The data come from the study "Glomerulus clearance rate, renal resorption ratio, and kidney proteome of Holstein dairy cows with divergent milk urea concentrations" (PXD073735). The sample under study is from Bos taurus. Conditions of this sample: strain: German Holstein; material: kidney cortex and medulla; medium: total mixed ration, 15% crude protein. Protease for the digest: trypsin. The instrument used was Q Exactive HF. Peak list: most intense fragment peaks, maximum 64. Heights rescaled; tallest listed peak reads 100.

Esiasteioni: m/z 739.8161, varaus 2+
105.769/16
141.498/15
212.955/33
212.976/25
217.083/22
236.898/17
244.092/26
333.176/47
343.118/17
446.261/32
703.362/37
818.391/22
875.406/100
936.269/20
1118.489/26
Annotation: y3 +GEK = 333.176 | y4 +I = 446.261 | y7 +GAE = 703.362 | y8 +D = 818.391 | y9 +G = 875.406 | y11 +NE = 1118.489 | SE internal = 217.083 | EN internal = 244.092
Best hit: GSSENEGDGAEIGEK
Match confidence: 0.90
Chemical formula: C57H91N17O29 | Backbone bonds with an ion: 6 of 14 | Residues whose order the peaks leave open: G1-E4, N5-E6, G9-E11, G13-K15